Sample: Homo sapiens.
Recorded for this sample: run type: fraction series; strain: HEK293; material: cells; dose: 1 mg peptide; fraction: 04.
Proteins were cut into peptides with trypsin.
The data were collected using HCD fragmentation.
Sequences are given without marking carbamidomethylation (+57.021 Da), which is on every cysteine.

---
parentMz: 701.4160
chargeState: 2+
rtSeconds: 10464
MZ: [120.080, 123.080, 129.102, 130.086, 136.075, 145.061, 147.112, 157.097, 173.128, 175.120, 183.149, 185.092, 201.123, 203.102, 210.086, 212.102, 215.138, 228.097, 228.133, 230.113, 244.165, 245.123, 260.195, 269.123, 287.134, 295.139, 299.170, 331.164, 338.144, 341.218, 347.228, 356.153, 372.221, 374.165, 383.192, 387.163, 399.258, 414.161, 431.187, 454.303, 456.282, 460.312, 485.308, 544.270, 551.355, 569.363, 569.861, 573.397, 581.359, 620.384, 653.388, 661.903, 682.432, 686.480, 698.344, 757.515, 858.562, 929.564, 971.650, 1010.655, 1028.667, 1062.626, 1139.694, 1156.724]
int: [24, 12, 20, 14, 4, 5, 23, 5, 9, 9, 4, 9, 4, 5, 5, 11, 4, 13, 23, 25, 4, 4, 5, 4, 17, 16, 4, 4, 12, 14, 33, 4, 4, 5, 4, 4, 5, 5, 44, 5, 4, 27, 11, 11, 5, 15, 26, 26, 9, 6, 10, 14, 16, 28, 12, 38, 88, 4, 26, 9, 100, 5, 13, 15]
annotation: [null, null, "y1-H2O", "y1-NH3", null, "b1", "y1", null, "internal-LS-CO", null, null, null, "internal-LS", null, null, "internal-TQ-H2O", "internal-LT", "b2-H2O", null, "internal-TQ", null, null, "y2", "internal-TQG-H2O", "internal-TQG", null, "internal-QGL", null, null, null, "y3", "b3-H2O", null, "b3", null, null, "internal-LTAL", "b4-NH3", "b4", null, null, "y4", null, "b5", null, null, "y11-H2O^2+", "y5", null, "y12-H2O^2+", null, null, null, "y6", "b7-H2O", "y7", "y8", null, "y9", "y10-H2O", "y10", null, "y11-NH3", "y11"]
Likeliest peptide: (+43.01)-TTQGLTALLLSLK (0.99)
PTMs: carbamylation on the N-terminus; Chemical formula: C62H112N16O20; Theoretical neutral mass: 1400.8239 Da; Bonds covered: 12 of 12; Order not shown by the fragments: none